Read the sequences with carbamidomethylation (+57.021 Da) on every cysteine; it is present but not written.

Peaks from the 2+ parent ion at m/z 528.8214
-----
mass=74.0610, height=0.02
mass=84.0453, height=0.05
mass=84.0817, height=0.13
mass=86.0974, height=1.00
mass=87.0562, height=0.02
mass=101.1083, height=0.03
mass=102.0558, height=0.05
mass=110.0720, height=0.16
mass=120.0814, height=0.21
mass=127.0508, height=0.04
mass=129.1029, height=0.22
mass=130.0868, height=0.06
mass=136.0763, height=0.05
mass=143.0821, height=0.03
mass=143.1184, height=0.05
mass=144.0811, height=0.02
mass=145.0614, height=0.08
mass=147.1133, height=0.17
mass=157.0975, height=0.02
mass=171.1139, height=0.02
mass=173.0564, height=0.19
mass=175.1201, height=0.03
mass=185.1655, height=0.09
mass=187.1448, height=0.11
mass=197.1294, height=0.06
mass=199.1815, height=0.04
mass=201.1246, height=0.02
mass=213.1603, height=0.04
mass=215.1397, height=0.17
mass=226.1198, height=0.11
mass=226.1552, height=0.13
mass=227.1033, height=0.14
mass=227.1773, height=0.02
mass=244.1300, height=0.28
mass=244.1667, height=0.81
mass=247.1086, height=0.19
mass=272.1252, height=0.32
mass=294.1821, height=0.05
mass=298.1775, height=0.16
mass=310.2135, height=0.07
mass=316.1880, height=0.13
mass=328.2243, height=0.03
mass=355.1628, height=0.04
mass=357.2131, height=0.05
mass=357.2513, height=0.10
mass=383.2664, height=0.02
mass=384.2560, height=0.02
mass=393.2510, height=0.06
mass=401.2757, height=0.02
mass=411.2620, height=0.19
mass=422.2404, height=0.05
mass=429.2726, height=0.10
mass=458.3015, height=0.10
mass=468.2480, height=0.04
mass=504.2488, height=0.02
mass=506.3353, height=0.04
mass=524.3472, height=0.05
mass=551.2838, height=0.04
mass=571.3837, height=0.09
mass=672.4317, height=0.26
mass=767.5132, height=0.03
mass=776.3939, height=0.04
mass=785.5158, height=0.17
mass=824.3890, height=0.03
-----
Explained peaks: 147.11 -> y1 +K | 244.17 -> y2 +P | 357.25 -> y3 +L | 458.30 -> y4 +T | 571.38 -> y5 +I | 672.43 -> y6 +T | 785.52 -> y7 +L | 173.06 -> b2 +N(+0.98)G | 272.13 -> b3 +V | 129.10 -> y1-H2O | 130.09 -> y1-NH3 | 226.16 -> y2-H2O | 767.51 -> y7-H2O | 384.26 -> y7-H2O++ | 468.25 -> b5-H2O | 145.06 -> a2 | 244.13 -> a3 | 157.10 -> internal GV | 185.17 -> internal VL-CO | 187.14 -> internal LT-CO | 197.13 -> internal LT-H2O | 213.16 -> internal VL | 215.14 -> internal LT | 298.18 -> internal TIT-H2O | 310.21 -> internal LTI-H2O | 316.19 -> internal TIT | 328.22 -> internal LTI | 429.27 -> internal LTIT | 74.06 -> immonium T | 84.08 -> immonium K-NH3 | 86.10 -> immonium L/I | 101.11 -> immonium K
Interpretation: N(+0.98)GVLTITLPK
Chance of being right: 98%
Other possibilities: nothing close
PTMs: deamidation on N1 | Formula: C48H85N11O15 | Error: +5.3 ppm | Backbone bonds with an ion: 8 of 9 | Stretches of unproven order: N1-G2

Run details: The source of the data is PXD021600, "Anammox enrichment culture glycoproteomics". The study covers Candidatus Kuenenia stuttgartensis and Candidatus Brocadia sapporoensis. The study characterises the surface-layer protein glycosylation of anammox bacteria, mainly Ca. Kuenenia stuttgartiensis, using a new untargeted glycoproteomics approach that bins glycan masses from high-resolution shotgun proteomics data. Enrichment culture biomass and a gel-isolated putative surface-layer protein of Ca. Brocadia sapporoensis were analysed. Experimental condition: material: enrichment culture biomass. Digestion protease: trypsin. Instrument and fragmentation method: Q Exactive, HCD.